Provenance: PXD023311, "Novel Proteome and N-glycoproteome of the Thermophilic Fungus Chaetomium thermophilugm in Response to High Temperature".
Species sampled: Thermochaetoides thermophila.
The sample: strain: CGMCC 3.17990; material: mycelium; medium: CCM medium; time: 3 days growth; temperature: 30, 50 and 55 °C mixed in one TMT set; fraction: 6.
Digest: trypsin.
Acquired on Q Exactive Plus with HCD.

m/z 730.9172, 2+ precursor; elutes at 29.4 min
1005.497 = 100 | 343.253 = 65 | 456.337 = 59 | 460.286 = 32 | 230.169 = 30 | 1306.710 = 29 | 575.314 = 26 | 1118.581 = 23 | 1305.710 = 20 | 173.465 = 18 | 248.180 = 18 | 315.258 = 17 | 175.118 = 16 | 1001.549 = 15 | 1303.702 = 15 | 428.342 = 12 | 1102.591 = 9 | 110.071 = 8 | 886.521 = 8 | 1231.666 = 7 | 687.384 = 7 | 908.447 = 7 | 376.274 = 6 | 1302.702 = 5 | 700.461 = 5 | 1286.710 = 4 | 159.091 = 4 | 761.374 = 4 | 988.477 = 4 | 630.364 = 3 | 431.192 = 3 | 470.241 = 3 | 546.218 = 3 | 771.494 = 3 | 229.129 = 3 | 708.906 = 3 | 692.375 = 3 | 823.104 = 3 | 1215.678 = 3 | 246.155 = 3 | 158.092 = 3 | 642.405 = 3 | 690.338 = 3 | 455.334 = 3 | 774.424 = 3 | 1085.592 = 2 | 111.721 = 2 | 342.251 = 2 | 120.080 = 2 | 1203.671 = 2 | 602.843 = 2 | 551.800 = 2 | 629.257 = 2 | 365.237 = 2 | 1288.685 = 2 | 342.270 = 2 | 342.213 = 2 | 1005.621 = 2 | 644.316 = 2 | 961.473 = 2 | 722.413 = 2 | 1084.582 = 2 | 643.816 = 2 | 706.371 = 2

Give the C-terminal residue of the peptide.
R (arginine).

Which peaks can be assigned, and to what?
y1 +R at 175.12, y2 +A at 246.16, y4 +TI at 460.29, y5 +D at 575.31, y6 +D at 690.34, y7 +A at 761.37, y8 +F at 908.45, y9 +P at 1005.50, y10 +I at 1118.58, b1 +[+229.1629]-L at 343.25, b2 +I at 456.34, b4 +PF at 700.46, b5 +A at 771.49, b6 +D at 886.52, b7 +D at 1001.55, b8 +T at 1102.59, b9 +I at 1215.68, b10 +A at 1286.71, y1-17 at 158.09, y2-17 at 229.13, y3-17 at 342.21, y9-17 at 988.48, b8-18 at 1084.58, a1 at 315.26, a2 at 428.34, int PFAD at 431.19, int PFADD at 546.22, imm. F at 120.08, whole tag at 230.17, b8-18 M+1 at 1085.59

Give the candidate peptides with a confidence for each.
[+229.1629]-LIPFADDTIAR
Certainty: 0.99

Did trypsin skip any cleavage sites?
Zero.

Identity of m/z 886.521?
m/z 886.521: b6, the first 6 residues (LIPFAD), charge 1+.

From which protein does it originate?
Pre-mRNA-splicing factor RSE1 (CTHT_0024090, G0S5A2, Chaetomium thermophilum), residues 1017 to 1027.